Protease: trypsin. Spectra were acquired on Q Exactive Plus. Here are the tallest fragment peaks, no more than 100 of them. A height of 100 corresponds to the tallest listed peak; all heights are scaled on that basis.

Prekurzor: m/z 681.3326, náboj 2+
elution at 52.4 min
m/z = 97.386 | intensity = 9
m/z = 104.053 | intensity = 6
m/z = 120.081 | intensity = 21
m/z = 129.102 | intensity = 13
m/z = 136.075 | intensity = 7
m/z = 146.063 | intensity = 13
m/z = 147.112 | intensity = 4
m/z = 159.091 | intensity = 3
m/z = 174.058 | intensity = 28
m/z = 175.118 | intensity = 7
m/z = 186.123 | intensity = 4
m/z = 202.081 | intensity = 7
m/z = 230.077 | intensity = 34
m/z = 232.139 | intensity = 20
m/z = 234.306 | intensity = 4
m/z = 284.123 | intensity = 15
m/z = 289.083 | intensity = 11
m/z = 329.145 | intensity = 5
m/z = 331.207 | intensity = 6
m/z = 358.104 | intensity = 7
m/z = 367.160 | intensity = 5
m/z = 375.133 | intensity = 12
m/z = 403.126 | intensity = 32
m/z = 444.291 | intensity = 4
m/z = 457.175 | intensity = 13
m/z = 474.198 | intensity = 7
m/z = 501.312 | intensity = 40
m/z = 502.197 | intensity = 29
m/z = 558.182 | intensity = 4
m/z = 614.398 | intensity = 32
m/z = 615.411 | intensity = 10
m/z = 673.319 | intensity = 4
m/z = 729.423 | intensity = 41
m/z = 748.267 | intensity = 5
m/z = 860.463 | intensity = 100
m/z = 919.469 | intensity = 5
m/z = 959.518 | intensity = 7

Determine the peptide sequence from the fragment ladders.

A precursor at m/z 681.3326 with charge 2+ means a neutral mass of 1360.651 Da.

The y ions, taken from the C-terminus, build up from water plus a proton (19.018):
y1 175.118: +156.100 = R
y2 232.139: +57.021 = G
y3 331.207: +99.068 = V
y4 444.291: +113.084 = L/I
y5 501.312: +57.021 = G
y6 614.398: +113.086 = L/I
y7 729.423: +115.025 = D
y8 860.463: +131.040 = M
From the end of the y ladder to the whole peptide (MH+): 501.19 = a gap, left open

b ladder, starting at 1.007 for a proton, read from the N-terminus:
b1 174.058: +173.051 = M with the terminal +42.01
b2 289.083: +115.025 = D
b3 403.126: +114.043 = N
b4 502.197: +99.071 = V
b6 748.267: +246.070 = a gap, perhaps D + M

The peptide assignment is (ac)-MDNVMDIGLVGR, for which the calculated mass is 1360.648 Da. Caveat: nothing in these steps tells L from I.

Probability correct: 99%
Explained peaks: {"104.053": "imm(M)", "146.063": "a1", "174.058": "b1", "175.118": "y1", "202.081": "internal DN-CO", "230.077": "internal DN", "232.139": "y2", "289.083": "b2", "329.145": "internal DNV", "331.207": "y3", "375.133": "a3", "403.126": "b3", "444.291": "y4", "474.198": "a4", "501.312": "y5", "502.197": "b4", "614.398": "y6", "729.423": "y7", "748.267": "b6", "860.463": "y8"}